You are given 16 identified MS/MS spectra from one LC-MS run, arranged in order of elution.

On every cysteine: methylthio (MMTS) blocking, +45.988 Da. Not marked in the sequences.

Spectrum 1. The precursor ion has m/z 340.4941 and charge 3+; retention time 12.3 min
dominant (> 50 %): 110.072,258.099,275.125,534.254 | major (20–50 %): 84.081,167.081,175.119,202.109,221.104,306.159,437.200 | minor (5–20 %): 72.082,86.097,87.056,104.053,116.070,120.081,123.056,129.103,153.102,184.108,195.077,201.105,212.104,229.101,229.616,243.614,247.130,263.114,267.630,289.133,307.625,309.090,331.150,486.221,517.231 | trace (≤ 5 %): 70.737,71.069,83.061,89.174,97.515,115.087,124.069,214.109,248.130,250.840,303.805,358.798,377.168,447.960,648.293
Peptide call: HHPNPMMR
Est. probability: 99%
Modifications: none | Molecular formula: C42H66N16O10S2 | From protein: PDZ and LIM domain protein 3 isoform X1 (LOC103517780, A0A1S3DG36) | Protein positions: 195-202 | Order not fixed by the main ion series: none
Identified fragments:
ion	m/z
immonium N	87.056
immonium M	104.053
immonium H	110.072
y1	175.119
int PN-CO	184.108
int PM-CO	201.105
int PN	212.104
int PM	229.101
b4 2+	243.614
a2	247.130
y4 2+	267.630
b2	275.125
y2-NH3	289.133
y2	306.159
y3	437.200
b4	486.221
y4-NH3	517.231
y4	534.254
y5	648.293

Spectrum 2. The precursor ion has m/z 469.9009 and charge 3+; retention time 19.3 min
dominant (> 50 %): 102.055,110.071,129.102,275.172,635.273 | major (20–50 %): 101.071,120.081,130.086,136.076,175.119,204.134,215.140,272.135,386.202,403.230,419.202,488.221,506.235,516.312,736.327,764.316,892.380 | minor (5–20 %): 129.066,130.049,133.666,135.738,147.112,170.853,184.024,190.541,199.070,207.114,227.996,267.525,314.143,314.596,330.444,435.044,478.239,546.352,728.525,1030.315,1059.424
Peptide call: RDFSEEQLQAGK
Est. probability: 99%
Modifications: none | Molecular formula: C59H94N18O22 | From protein: Transgelin (LOC103518515, A0A1S3DH29) | Protein positions: 143-154 | Order not fixed by the main ion series: R1-D2
Identified fragments:
ion	m/z
immonium Q	101.071
immonium E	102.055
immonium F	120.081
int AG	129.066
y1-H2O	129.102
y1-NH3	130.086
y1	147.112
y2	204.134
b2	272.135
y3	275.172
y4-NH3	386.202
y4	403.230
b3	419.202
a4	478.239
b4-H2O	488.221
b4	506.235
y5	516.312
b5	635.273
a6	736.327
b6	764.316
b7	892.380

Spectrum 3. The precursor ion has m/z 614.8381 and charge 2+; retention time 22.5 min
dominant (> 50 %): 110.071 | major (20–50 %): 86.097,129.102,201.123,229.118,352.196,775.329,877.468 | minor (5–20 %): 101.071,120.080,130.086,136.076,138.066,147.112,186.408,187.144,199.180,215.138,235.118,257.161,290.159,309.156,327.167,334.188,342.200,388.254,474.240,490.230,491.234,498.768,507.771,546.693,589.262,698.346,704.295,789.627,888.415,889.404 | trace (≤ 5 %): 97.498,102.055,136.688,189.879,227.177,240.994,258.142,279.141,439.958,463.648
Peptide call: TLHPTQYLQK
Est. probability: 90%
Modifications: none | Molecular formula: C56H89N15O16 | Order not fixed by the main ion series: T1-L2, P4-Y7, L8-Q9
Identified fragments:
ion	m/z
immonium L/I	86.097
immonium Q	101.071
immonium H	110.071
y1-H2O	129.102
y1-NH3	130.086
immonium Y	136.076
y1	147.112
a2	187.144
b2	215.138
int HP	235.118
y2-H2O	257.161
y2-NH3	258.142
int PTQ-H2O	309.156
int PTQ	327.167
b3-H2O	334.188
b3	352.196
y3	388.254
int PTQY	490.230
y8-H2O 2+	498.768
y8 2+	507.771
y7	877.468

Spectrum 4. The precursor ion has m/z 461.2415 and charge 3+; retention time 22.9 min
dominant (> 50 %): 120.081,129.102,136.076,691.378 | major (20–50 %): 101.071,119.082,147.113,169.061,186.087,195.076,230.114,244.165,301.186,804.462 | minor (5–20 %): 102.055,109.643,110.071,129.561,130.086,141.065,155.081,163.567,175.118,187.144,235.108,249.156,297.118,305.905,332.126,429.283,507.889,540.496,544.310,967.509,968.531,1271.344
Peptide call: TQGQYIFDKGPK
Est. probability: 99%
Modifications: none | Molecular formula: C63H96N16O19 | From protein: Membrane alanyl aminopeptidase-like (LOC103515108, A0A3Q0J5K1) | Protein positions: 58-69 | Order not fixed by the main ion series: T1-Q2, G3-Y5
Identified fragments:
ion	m/z
immonium Q	101.071
immonium F	120.081
y1-H2O	129.102
y1-NH3	130.086
immonium Y	136.076
y1	147.113
int GP	155.081
int QG	186.087
b2	230.114
y2	244.165
y3	301.186
y4	429.283
y5	544.310
y6	691.378
y7	804.462

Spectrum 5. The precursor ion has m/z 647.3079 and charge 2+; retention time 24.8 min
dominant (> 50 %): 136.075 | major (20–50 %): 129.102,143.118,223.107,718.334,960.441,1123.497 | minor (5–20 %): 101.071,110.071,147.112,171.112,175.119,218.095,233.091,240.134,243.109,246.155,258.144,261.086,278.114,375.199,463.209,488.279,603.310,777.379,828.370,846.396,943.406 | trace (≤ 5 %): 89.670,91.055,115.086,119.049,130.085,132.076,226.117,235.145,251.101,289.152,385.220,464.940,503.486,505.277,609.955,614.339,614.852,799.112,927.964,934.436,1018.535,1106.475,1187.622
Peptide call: AVYNQDDLEAR
Est. probability: 99%
Modifications: none | Molecular formula: C54H84N16O21 | From protein: Probable hydroxyacid-oxoacid transhydrogenase, mitochondrial (LOC103512568, A0A1S3D6P1) | Protein positions: 298-308 | Order not fixed by the main ion series: A1-V2
Identified fragments:
ion	m/z
immonium Q	101.071
immonium Y	136.075
a2	143.118
b2	171.112
y1	175.119
int NQ	243.109
y2	246.155
int YN	278.114
y3	375.199
y4	488.279
y5	603.310
y6	718.334
y7-H2O	828.370
y7	846.396
y8-NH3	943.406
y8	960.441
y9-NH3	1106.475
y9	1123.497

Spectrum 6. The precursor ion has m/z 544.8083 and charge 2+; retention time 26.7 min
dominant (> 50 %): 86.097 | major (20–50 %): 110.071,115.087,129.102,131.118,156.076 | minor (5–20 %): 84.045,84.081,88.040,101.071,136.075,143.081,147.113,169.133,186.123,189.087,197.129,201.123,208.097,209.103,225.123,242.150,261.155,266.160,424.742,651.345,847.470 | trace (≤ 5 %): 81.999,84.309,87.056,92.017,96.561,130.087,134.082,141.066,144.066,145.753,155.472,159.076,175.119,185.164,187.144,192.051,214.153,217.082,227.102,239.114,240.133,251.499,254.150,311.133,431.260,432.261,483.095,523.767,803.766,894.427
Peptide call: LQPVGYGINK
Est. probability: 99%
Modifications: none | Molecular formula: C50H81N13O14 | From protein: Elongation factor 1-beta (LOC103515208, Q0PXV3) | Protein positions: 166-175 | Order not fixed by the main ion series: L1-Q2, P3-V4, G5-Y6, G7-I8
Identified fragments:
ion	m/z
immonium Q-NH3	84.045
immonium K-NH3	84.081
immonium L/I	86.097
immonium N	87.056
immonium Q	101.071
y1-H2O	129.102
y1-NH3	130.087
immonium Y	136.075
y1	147.113
a2	214.153
b2-NH3	225.123
b2	242.150
int PVG	254.150
y2	261.155
y4	431.260
y6	651.345
y8	847.470

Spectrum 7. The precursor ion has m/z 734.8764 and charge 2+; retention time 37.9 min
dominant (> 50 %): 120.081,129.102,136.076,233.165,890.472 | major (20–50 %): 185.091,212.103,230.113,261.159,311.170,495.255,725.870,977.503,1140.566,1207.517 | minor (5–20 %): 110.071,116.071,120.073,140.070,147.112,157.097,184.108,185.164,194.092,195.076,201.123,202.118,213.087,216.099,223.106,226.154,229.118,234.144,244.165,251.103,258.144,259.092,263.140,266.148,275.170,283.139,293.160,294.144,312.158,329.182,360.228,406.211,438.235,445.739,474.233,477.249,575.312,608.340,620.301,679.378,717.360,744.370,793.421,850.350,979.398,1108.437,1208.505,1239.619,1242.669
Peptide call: QTVYSPNAIGGFSK
Est. probability: 99%
Modifications: none | Molecular formula: C66H101N17O21 | From protein: Skin secretory protein xP2-like (LOC108252384, A0A1S4EBM6) | Protein positions: 92-105 | Order not fixed by the main ion series: Q1-T2, G11-F12
Identified fragments:
ion	m/z
immonium F	120.081
y1-H2O	129.102
immonium Y	136.076
y1	147.112
int SP-CO	157.097
int SP	185.091
int TV	201.123
a2	202.118
b2-H2O	212.103
b2-NH3	213.087
int YS-CO	223.106
b2	230.113
y2	234.144
int YS	251.103
int VY	263.140
int PNA	283.139
b3-H2O	311.170
b3-NH3	312.158
b3	329.182
y4	438.235
y9 2+	445.739
b4-H2O	474.233
y5-H2O	477.249
y5	495.255
y6	608.340
y7	679.378
precursor-H2O 2+	725.870
y8	793.421
y9	890.472
y10	977.503
y11	1140.566

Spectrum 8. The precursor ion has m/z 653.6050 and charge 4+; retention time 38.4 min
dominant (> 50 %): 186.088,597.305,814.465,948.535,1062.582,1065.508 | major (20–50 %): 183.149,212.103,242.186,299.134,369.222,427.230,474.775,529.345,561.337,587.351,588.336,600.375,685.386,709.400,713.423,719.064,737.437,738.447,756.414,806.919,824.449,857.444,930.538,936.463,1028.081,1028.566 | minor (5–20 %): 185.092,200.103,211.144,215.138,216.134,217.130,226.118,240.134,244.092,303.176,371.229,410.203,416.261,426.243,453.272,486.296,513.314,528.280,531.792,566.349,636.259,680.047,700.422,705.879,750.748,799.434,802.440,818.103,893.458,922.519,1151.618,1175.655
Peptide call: AAGQETPNSKPILEINPNHALIQR
Est. probability: 99%
Modifications: none | Molecular formula: C113H187N35O36 | From protein: Heat shock protein 83 (LOC103514323, A0A1S3D9T9) | Protein positions: 575-598 | Order not fixed by the main ion series: A1-G3, Q4-E5, P7-K10, P11-I12, L13-E14, Q23-R24
Identified fragments:
ion	m/z
b3	200.103
int PNS	299.134
y2	303.176
y6 2+	369.222
y3	416.261
y7 2+	426.243
int PNSK	427.230
int PILE	453.272
y8 2+	474.775
y4	529.345
y9 2+	531.792
y10 2+	588.336
y5	600.375
y18 3+	685.386
y12 2+	709.400
y19 3+	719.064
y6	737.437
y14 2+	814.465
y8	948.535
y9	1062.582
y10	1175.655

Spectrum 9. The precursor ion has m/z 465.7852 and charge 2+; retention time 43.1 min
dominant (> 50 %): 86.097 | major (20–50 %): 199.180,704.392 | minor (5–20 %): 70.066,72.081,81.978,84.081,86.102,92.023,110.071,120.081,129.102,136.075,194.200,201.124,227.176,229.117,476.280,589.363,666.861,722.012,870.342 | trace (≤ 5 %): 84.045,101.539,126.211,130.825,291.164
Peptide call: LIDLTLSR
Est. probability: 90%
Modifications: none | Molecular formula: C41H75N11O13 | From protein: 3-hydroxyacyl-CoA dehydrogenase (LOC103515549, A0A1S4EJ38) | Protein positions: 82-89 | Order not fixed by the main ion series: T5-R8
Identified fragments:
ion	m/z
immonium L/I	86.097
a2	199.180
int LS	201.124
b2	227.176
int ID	229.117
y4	476.280
y5	589.363
y6	704.392

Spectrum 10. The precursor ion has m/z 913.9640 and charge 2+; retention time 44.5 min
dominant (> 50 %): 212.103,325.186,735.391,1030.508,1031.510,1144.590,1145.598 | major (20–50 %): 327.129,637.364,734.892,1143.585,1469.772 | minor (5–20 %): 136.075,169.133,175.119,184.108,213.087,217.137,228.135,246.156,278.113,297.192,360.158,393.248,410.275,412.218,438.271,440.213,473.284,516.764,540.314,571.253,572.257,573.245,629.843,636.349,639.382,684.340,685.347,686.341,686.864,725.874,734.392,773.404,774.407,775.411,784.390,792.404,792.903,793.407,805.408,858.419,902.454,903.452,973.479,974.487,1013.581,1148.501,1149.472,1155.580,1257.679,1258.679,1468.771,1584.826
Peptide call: IMDPNIIGAEHYNIAR
Est. probability: 99%
Modifications: none | Molecular formula: C80H127N23O24S | From protein: ATP synthase subunit beta (LOC103512041, A0A3Q0J398) | Protein positions: 176-191 | Order not fixed by the main ion series: I1-D3, P4-N5, N13-I14
Identified fragments:
ion	m/z
immonium Y	136.075
y1	175.119
a2	217.137
y2	246.156
int PNI	325.186
int DPN	327.129
b3	360.158
int PNII	438.271
int DPNI	440.213
y4	473.284
b5	571.253
y5	636.349
b6	684.340
y13-NH3 2+	725.874
y13 2+	734.392
y6	773.404
y7	902.454
y8	973.479
y9	1030.508
y10	1143.585

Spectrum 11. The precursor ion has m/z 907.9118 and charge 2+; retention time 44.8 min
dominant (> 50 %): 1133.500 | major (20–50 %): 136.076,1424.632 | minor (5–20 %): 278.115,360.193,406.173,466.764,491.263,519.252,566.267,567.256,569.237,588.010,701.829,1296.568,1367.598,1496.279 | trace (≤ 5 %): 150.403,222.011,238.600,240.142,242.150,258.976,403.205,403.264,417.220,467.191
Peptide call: GGYIGAYPYSGYYGGNR
Est. probability: 90%
Modifications: none | Molecular formula: C84H111N21O25 | From protein: Keratin-associated protein 19-2-like isoform X1 (LOC103514844, A0A1S4EIP7) | Protein positions: 154-170 | Order not fixed by the main ion series: G1-Y3, P8-Y12, G14-R17
Identified fragments:
ion	m/z
immonium Y	136.076
int IGA	242.150
b3	278.115
y4	403.205
a6	491.263
b6	519.252
y5	566.267
y10 2+	567.256
y10	1133.500
y11	1296.568
y12	1367.598
y13	1424.632

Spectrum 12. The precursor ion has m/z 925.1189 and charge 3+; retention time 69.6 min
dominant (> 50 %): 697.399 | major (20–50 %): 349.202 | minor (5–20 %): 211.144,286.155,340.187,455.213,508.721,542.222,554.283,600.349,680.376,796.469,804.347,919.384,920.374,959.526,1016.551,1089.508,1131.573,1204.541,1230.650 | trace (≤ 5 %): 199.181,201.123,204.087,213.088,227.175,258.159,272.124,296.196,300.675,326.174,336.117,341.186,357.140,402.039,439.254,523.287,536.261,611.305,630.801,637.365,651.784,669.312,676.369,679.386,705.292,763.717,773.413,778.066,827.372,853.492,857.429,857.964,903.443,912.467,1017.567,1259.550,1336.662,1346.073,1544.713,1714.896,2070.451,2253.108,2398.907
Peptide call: VWPSGDNAYVDPLEVDGYVPPSQLR
Est. probability: 90%
Modifications: none | Molecular formula: C126H185N31O40 | From protein: pyruvate kinase (LOC103517401, A0A3Q0JE86) | Protein positions: 2-26 | Order not fixed by the main ion series: V1-W2, P3-A8, Y9-V10, P12-E14, P21-R25
Identified fragments:
ion	m/z
int PL	211.144
int DP	213.088
a2	258.159
int VDG	272.124
b2	286.155
y5 2+	300.675
int DGY	336.117
int PLE	340.187
y6 2+	349.202
int PSGD	357.140
int PLEV	439.254
int DPLE	455.213
int PPSQL	523.287
int PSGDNA	542.222
int PLEVD	554.283
y5	600.349
int PLEVDG	611.305
y6-H2O	679.386
y6-NH3	680.376
y6	697.399
y7	796.469
b8	827.372
y8	959.526
y9	1016.551
b10	1089.508
y10	1131.573
b11	1204.541
y11	1230.650

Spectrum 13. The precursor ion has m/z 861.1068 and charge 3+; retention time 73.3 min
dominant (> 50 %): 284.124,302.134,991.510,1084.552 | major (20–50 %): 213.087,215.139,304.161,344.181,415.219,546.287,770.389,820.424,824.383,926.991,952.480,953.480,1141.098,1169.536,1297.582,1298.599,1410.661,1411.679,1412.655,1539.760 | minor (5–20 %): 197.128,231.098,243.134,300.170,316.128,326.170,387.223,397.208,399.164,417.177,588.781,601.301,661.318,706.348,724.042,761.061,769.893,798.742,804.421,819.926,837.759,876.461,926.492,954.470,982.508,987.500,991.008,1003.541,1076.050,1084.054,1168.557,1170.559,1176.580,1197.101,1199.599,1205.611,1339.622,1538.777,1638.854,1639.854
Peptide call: ATELWETIVKLETDKYDLEER
Est. probability: 99%
Modifications: none | Molecular formula: C115H181N27O40 | Order not fixed by the main ion series: A1-E3, T7-V9, T13-D14, L18-E19, E20-R21
Identified fragments:
ion	m/z
b3-H2O	284.124
b3	302.134
y2	304.161
int TEL-H2O	326.170
int TEL	344.181
a4	387.223
b4-H2O	397.208
b4	415.219
int WET	417.177
y4	546.287
b5	601.301
y5	661.318
y12 2+	769.893
y6	824.383
y15 2+	926.492
y7	952.480
y7 isotope	953.480
y16-NH3 2+	982.508
y16 2+	991.008
y17 2+	1084.054
y9	1168.557
y10	1297.582
y11	1410.661
y12	1538.777

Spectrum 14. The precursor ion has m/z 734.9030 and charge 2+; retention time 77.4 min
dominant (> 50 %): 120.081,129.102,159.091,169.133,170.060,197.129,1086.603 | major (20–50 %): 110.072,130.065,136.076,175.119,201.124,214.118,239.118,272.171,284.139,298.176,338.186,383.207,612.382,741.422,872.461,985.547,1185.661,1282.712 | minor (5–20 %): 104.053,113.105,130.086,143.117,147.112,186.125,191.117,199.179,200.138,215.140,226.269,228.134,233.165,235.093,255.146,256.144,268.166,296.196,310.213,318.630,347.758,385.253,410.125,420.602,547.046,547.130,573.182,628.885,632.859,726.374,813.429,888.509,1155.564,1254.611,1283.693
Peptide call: WPVTLMENLLPR
Est. probability: 99%
Modifications: none | Molecular formula: C68H109N17O17S | From protein: Alpha-1,4 glucan phosphorylase (LOC103512907, A0A1S4EG36) | Protein positions: 335-346 | Order not fixed by the main ion series: N8-L9
Identified fragments:
ion	m/z
immonium M	104.053
immonium W	159.091
y1	175.119
y2-NH3	255.146
a2	256.144
y2	272.171
b2	284.139
int PVT	298.176
b3	383.207
y3	385.253
y5	612.382
y11-H2O 2+	632.859
y6	741.422
y7	872.461
y8	985.547
y9	1086.603
y10	1185.661
y11	1282.712

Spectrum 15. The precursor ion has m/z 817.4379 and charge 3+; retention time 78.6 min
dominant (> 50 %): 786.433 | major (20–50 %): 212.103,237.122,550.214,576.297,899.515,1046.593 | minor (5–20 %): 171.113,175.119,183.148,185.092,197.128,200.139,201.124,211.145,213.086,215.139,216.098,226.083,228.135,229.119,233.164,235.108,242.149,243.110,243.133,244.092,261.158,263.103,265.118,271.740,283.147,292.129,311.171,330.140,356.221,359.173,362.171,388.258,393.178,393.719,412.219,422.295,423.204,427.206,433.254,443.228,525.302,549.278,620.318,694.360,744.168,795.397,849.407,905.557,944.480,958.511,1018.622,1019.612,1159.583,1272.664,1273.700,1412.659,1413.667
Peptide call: TYQSLQQLSQNIFLPISNIDK
Est. probability: 90%
Modifications: none | Molecular formula: C110H176N28O35 | From protein: Arylsulfatase B-like (LOC103517846, A0A1S3DG86) | Protein positions: 442-462 | Order not fixed by the main ion series: T1-Y2, S4-Q7, L8-Q10, N11-I12, P15-I16, S17-K21
Identified fragments:
ion	m/z
a2	237.122
b2	265.118
int SQN	330.140
b3	393.178
y7 2+	393.719
int PISN	412.219
int PISNI	525.302
y5	576.297
y7	786.433
b7	849.407
y8	899.515
b8-H2O	944.480
y9	1046.593
b10-H2O	1159.583
y11	1273.700

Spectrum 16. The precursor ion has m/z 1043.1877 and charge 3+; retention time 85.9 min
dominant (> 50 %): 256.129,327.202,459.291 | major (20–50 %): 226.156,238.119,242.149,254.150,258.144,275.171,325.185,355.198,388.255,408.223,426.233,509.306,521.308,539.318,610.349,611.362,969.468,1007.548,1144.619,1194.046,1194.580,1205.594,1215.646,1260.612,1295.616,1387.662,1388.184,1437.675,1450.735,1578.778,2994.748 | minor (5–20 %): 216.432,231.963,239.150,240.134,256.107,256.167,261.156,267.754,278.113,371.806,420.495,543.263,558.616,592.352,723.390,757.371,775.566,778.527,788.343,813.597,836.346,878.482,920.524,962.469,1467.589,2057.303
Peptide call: TPGVALAMYNTTESIESFAHSSFQVALQK
Est. probability: 90%
Modifications: none | Molecular formula: C139H215N35O45S | From protein: isocitrate dehydrogenase (NADP(+)) (LOC103517970, A0A3Q0JEQ3) | Protein positions: 198-226 | Order not fixed by the main ion series: T1-G3, M8-I15, E16-F18, S22-V25, Q28-K29
Identified fragments:
ion	m/z
b3-H2O	238.119
int LQ	242.149
int PGV	254.150
b3	256.129
int ALA	256.167
y2-NH3	258.144
y2	275.171
int YN	278.113
int PGVA	325.185
a4	327.202
b4	355.198
y3	388.255
b5-H2O	408.223
b5	426.233
y4	459.291
int PGVALA	509.306
b6-H2O	521.308
b6	539.318
b7	610.349
b8-H2O	723.390
y8	920.524
y9	1007.548
y10	1144.619
y11	1215.646
y14	1578.778

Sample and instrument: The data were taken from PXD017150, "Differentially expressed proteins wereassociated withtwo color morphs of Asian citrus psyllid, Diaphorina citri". organism=Diaphorina citri. Whole psyllids cryoground, TCA/acetone precipitation, urea/TEAB resuspension, DTT reduction, MMTS alkylation, trypsin digestion, MCX SPE cleanup; LC-MS/MS on a Q Exactive. Proteolysis was carried out with trypsin. Which instrument? Q Exactive.